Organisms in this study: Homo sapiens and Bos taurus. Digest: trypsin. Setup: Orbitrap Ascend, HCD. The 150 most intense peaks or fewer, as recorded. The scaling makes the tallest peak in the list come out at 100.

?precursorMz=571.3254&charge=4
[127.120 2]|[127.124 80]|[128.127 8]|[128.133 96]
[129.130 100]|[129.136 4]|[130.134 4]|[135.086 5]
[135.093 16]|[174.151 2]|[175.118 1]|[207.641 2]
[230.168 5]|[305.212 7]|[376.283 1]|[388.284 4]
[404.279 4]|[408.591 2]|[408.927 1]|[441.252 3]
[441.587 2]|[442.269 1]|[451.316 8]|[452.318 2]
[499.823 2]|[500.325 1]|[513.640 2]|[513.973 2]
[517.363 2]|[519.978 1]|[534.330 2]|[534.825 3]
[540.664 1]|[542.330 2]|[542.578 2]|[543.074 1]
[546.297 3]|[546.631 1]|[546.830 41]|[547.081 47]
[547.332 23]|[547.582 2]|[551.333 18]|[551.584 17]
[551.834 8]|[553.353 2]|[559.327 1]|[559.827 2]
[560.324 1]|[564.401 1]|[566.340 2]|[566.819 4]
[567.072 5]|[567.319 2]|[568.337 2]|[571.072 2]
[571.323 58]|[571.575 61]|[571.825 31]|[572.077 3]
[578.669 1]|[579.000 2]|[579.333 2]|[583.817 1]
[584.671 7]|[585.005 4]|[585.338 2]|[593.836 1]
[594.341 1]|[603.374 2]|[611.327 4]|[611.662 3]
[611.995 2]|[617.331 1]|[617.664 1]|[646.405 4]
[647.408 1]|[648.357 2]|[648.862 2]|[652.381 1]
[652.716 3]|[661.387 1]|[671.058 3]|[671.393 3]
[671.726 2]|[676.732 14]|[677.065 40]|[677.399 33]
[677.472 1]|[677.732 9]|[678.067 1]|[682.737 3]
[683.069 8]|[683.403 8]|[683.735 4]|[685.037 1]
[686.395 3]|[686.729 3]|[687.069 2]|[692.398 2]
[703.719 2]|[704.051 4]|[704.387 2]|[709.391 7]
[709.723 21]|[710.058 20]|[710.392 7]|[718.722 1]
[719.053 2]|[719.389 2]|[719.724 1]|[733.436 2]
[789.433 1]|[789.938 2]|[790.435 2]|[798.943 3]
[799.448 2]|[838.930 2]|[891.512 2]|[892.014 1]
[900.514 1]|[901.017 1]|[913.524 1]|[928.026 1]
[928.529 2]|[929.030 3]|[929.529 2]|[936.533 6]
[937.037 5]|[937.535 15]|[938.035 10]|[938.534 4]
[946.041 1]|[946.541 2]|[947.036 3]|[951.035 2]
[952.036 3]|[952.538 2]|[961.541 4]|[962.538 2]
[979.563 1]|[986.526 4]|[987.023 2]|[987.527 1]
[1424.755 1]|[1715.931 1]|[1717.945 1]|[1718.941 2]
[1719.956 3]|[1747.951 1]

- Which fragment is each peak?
  451.316 [y1 +K[+304.2071]], 566.340 [y2 +D], 499.823 [y3^2 +K[+304.2071]], 441.252 [y5^3 +RS[+79.9663]], 546.297 [y8^3 +SLD], 404.279 [b1 +[+304.2071]-V], 517.363 [b2 +L], 646.405 [b3 +E], 733.436 [b4 +S], 961.541 [b6 +LD], 559.327 [b7^2 +R], 611.327 [b10^3 +S[+79.9663]K[+304.2071]D], 534.330 [y4-H3PO4^2], 593.836 [b8-H3PO4^2], 376.283 [a1], 546.830 [precursor-H3PO4^4], 566.819 [precursor-H2O^4], 567.072 [precursor-NH3^4], 571.323 [precursor^4], 305.212 [intact tag], 127.120 [reporter], 127.124 [reporter], 128.127 [reporter], 128.133 [reporter], 129.130 [reporter], 129.136 [reporter], 130.134 [reporter], 441.587 [y5^3+i], 452.318 [y1+i], 500.325 [y3^2+i], 546.631 [y8^3+i], 547.081 [precursor-H3PO4^4+i], 547.332 [precursor-H3PO4^4+2i], 547.582 [precursor-H3PO4^4+3i], 567.319 [precursor-NH3^4+i], 571.575 [precursor^4+i], 571.825 [precursor^4+2i], 572.077 [precursor^4+3i], 594.341 [b8-H3PO4^2+i], 611.662 [b10^3+i], 611.995 [b10^3+2i], 647.408 [b3+i], 962.538 [b6+i]

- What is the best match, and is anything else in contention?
  [+304.2071]-VLESLDRS[+79.9663]K[+304.2071]DK[+304.2071] [99%]